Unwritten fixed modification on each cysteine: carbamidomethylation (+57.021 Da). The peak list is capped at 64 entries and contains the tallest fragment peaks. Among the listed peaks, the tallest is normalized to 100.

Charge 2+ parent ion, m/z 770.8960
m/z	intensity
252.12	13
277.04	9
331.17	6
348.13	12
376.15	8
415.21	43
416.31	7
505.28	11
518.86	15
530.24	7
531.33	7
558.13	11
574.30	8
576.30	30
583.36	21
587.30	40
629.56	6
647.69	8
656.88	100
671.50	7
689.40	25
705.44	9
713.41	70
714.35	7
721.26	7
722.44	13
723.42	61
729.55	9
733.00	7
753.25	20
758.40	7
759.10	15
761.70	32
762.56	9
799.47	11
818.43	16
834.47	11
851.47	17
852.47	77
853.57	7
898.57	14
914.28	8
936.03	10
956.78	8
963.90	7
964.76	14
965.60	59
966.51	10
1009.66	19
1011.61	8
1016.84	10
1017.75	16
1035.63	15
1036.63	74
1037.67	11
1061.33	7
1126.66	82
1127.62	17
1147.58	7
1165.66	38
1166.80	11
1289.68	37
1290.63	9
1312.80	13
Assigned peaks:
ion	m/z
y2 +PK[Label:13C(6)15N(2)]	252.12
y3 +Y	415.21
y4 +D	530.24
y5 +G	587.30
y6 +K[Label:13C(6)15N(2)]	723.42
y7 +E	852.47
y8 +I	965.60
y9 +A	1036.63
y9²⁺	518.86
y10 +E	1165.66
y10²⁺	583.36
y11 +F	1312.80
y11²⁺	656.88
y12²⁺ +L	713.41
b3 +DLF	376.15
b4 +E	505.28
b5 +A	576.30
b6 +I	689.40
b7 +E	818.43
b9 +K[Label:13C(6)15N(2)]G	1011.61
b10 +D	1126.66
b11 +Y	1289.68
y6-H2O	705.44
y7-H2O	834.47
y10-H2O	1147.58
y10-H2O²⁺	574.30
b6-H2O	671.50
a3	348.13
precursor-H2O²⁺	761.70
y3 M+1	416.31
y7 M+1	853.57
y8 M+1	966.51
y9 M+1	1037.67
b10 M+1	1127.62
y10 M+1	1166.80
b11 M+1	1290.63
Possible sequences:
#1 DLFEAIEK[Label:13C(6)15N(2)]GDYPK[Label:13C(6)15N(2)], probability 0.99
Calculated monoisotopic mass: 1539.7792 Da | Error: -1.1 ppm | Matched intensity: 77% | Residues the ladder does not order: P12-K13

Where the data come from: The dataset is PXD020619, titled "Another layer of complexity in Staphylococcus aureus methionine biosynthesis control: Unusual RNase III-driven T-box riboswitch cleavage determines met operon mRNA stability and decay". Sample: Staphylococcus aureus subsp. aureus str. Newman. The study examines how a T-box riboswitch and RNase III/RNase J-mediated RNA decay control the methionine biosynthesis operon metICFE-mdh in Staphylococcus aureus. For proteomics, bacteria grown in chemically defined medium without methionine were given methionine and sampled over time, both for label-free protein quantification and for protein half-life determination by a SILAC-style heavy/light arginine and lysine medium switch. Protein digestion was performed with trypsin. The spectra were recorded with CID fragmentation. The fragment scans are low resolution (about ±0.5 m/z).